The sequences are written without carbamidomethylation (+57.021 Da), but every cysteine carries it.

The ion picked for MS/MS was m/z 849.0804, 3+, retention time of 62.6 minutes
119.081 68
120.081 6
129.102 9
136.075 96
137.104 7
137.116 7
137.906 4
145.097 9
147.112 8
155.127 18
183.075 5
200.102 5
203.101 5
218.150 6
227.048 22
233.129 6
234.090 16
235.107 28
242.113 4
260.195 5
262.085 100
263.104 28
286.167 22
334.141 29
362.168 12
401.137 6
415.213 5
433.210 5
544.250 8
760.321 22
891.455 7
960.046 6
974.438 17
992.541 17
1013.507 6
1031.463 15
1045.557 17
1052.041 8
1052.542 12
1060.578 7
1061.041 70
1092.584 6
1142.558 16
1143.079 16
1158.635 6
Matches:
#1 TCYPLESR(+10)PSLSLGTITDEEMK(+8) | 90%
Molecular formula: C95[13C]12H175N21[15N]6O39S2
Mass error: -0.5 ppm
Intensity explained: 49%
Backbone bonds with an ion: 8 of 21
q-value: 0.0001
Species: Homo sapiens
Observed mass: 2544.219 Da
Matched peaks:
155.127: y1
286.167: y2
415.213: y3
544.250: y4
760.321: y6
891.455: y16^2
1061.041: y19^2
262.085: b2
137.116: y1-H2O
1052.041: y19-H2O^2
234.090: a2
136.075: imm Y
1052.542: y19-H2O^2+i

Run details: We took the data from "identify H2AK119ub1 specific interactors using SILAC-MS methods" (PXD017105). In terms of species, the sample is from Homo sapiens. Sample conditions: strain: HEK293T; material: nuclear extract pull-down; extract: mononucleosome pull-down, in-gel digest; bait: H2AK119ub1 mononucleosome and unmodified H2A mononucleosome mixed. The protease here was trypsin. The peptide ions were fragmented by HCD; the mass spectrometer was Q Exactive.